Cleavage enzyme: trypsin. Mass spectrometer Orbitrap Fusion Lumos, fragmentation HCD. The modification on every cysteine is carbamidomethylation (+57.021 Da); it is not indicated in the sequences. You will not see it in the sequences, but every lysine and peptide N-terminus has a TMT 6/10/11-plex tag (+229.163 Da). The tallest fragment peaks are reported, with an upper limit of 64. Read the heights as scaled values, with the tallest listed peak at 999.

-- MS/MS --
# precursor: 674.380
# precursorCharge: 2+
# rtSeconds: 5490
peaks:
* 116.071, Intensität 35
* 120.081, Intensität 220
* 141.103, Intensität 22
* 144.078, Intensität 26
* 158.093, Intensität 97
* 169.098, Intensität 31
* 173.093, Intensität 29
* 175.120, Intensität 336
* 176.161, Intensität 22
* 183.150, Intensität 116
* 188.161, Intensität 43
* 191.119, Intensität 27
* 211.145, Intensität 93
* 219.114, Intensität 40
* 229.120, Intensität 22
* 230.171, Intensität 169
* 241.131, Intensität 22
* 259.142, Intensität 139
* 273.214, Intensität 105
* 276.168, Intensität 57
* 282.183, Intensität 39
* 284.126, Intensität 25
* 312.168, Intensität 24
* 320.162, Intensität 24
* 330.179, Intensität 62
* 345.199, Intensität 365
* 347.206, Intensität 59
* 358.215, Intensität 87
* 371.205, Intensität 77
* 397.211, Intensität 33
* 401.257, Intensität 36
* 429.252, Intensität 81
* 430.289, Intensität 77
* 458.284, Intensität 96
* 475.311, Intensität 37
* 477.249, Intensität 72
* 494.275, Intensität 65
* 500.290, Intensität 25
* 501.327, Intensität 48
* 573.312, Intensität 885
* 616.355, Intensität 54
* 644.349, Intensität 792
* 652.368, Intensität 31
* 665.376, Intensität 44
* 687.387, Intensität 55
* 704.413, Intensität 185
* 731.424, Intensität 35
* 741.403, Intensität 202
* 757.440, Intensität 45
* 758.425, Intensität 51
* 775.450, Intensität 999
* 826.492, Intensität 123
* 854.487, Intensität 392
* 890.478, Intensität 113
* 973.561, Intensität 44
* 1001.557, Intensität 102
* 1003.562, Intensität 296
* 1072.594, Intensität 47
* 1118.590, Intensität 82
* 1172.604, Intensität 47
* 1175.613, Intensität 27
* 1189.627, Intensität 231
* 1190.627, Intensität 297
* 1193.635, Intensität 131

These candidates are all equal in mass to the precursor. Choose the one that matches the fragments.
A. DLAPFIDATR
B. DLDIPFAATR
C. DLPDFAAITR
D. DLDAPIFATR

DLDAPIFATR, choice D. A count of matched b and y ions gives 9 for A, 11 for B, 8 for C and 16 for D.

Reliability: 99%
Annotated peaks:
120.081	immonium F
141.103	internal AP-CO
158.093	y1-NH3
169.098	internal AP
173.093	internal AT
175.120	y1
183.150	internal PI-CO
191.119	internal FA-CO
211.145	internal PI
219.114	internal FA
229.120	internal LD
230.171	whole tag
259.142	y2-NH3
276.168	y2
282.183	internal API
284.126	internal DAP
320.162	internal FAT
330.179	y3-NH3
345.199	b1
347.206	y3
358.215	internal PIF
397.211	internal LDAP
429.252	internal APIF
430.289	a2
458.284	b2
477.249	y4-NH3
494.275	y4
573.312	b3
616.355	a4
644.349	b4
665.376	prec-H2O++
687.387	y6-NH3
704.413	y6
741.403	b5
757.440	y7-H2O
758.425	y7-NH3
775.450	y7
826.492	a6
854.487	b6
890.478	y8
973.561	a7
1001.557	b7
1003.562	y9
1072.594	b8